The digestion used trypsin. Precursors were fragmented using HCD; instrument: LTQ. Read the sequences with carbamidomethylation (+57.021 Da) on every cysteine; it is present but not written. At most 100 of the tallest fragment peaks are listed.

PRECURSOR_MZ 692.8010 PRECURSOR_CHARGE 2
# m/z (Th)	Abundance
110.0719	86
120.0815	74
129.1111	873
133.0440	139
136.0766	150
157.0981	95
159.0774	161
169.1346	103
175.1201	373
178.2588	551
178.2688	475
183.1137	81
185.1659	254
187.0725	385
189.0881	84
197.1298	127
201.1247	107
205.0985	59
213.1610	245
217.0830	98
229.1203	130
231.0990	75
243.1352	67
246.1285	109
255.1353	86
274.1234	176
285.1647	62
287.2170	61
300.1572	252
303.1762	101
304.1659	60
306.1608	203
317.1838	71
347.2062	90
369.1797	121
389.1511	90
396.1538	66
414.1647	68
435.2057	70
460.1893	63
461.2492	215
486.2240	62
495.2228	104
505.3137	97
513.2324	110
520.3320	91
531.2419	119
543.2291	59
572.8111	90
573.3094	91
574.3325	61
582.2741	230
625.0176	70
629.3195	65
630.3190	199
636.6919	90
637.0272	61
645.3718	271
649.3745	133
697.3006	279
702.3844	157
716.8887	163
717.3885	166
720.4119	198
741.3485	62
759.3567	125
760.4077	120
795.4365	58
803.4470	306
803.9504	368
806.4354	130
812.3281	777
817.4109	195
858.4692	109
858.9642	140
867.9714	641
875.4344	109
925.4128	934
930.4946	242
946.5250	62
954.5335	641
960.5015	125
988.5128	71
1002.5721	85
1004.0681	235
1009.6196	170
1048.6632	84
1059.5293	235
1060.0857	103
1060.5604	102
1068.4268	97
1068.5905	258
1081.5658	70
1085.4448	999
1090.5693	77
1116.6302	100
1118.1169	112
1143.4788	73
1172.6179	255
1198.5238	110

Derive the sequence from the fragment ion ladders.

Converting the precursor at m/z 692.8010 (2+) to neutral mass gives 1383.587 Da.

y series, C-terminal residue first, counted from water plus a proton (19.018):
y1 175.1201: +156.1023 = R
y2 306.1608: +131.0407 = M
y3 435.2057: +129.0449 = E
y4 582.2741: +147.0684 = F
y5 697.3006: +115.0265 = D
y6 812.3281: +115.0275 = D
y7 925.4128: +113.0847 = L/I
y8 1085.4448: +160.0320 = C(+57.02)
y9 1198.5238: +113.0790 = L/I
Taking the last y ion from MH+ leaves 186.07 = a gap that may be W, or A + D, or E + G (this step gives no order)

From the N-terminus, the b series, with one proton (1.007) as its origin:
b? 187.0725: +186.0652 = a gap that may be W, or A + D, or E + G (this step gives no order)
b? 300.1572: +113.0847 = L/I
b? 460.1893: +160.0321 = C(+57.02)

The steps fix <gap 186.0652>LCLDDFEMR, where a mass stands for residues that they leave open. I and L are not distinguished.

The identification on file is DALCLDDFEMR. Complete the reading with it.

186.0652: DA, 186.064 by calculation
Total: 1383.580 Da calculated, 1383.587 Da from the precursor.

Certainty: 99%
Interpreted peaks: [(120.0815, "immonium F"), (133.0440, "immonium C(cam)"), (159.0774, "a2"), (175.1201, "y1"), (187.0725, "b2"), (300.1572, "b3"), (306.1608, "y2"), (389.1511, "internal-CLD"), (435.2057, "y3"), (460.1893, "b4"), (543.2291, "y8++"), (582.2741, "y4"), (697.3006, "y5"), (812.3281, "y6"), (925.4128, "y7"), (1068.4268, "y8-NH3"), (1085.4448, "y8"), (1198.5238, "y9")]